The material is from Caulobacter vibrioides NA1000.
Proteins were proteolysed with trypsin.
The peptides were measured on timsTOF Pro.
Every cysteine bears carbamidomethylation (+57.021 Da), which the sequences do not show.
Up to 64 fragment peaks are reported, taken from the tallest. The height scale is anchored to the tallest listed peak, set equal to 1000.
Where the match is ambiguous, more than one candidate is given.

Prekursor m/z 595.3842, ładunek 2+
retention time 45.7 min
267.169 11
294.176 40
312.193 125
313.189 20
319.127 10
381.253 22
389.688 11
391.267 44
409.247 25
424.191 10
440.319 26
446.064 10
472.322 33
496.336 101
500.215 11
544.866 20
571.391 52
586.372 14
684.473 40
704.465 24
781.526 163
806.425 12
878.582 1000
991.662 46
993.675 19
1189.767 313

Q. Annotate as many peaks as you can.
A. 472.322 y4, 571.391 y5 +V, 684.473 y6 +I, 781.526 y7 +P, 391.267 y7++, 878.582 y8 +P, 991.662 y9 +L, 496.336 y9++, 544.866 y10++ +P, 312.193 b3 +TPL, 409.247 b4 +P, 294.176 b3-H2O, 1189.767 p

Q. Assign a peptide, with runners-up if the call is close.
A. TPLPPIVAILR
Confidence: confident, 99%

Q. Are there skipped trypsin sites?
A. No, none.

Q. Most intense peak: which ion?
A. m/z 878.582, ion y8, the last 8 residues (PPIVAILR), charge 1+.

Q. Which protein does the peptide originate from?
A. 2-dehydro-3-deoxy-6-phosphogalactonate aldolase (CCNA_00825, A0A0H3C6E0), residues 4 to 14.

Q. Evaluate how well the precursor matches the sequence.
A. The m/z should be 595.3870 in theory, so the error is -4.7 ppm.